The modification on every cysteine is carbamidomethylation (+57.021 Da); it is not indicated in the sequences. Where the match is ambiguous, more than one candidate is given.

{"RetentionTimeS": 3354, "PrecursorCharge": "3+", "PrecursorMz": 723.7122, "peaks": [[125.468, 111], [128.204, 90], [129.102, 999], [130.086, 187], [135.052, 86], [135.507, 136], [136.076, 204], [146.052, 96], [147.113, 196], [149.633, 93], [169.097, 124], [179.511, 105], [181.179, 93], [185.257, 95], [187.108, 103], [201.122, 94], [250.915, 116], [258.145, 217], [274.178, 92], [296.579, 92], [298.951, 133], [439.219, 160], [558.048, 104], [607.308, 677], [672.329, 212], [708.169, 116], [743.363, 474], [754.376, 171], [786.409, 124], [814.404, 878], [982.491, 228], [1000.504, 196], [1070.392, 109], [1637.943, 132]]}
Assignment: SREDLAAAVSVSTKFPAYEK - fairly high
Formula: C96H153N25O32
Theoretical neutral mass: 2168.1113 Da
Precursor mass error: +1.6 ppm
Protein's organism: Mus musculus
Order taken from the database: S1-A6, V9-S10, V11-K14, P16-A17, Y18-E19
Identified fragments: y1 147.113, y3 439.219, y5 607.308, y6 754.376, b6 672.329, b7 743.363, b8 814.404, b10 1000.504, y1-H2O 129.102, y1-NH3 130.086, y2-H2O 258.145, b10-H2O 982.491, a8 786.409, int(PA) 169.097, int(VS) 187.108, immonium Y 136.076

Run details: The sample material stems from Mus musculus. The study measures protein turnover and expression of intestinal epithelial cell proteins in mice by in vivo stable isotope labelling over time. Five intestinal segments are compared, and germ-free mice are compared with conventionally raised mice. Sample conditions: fraction: SAX fraction pH 3. Peptides were generated by digestion with trypsin. For these spectra the fragmentation method was HCD.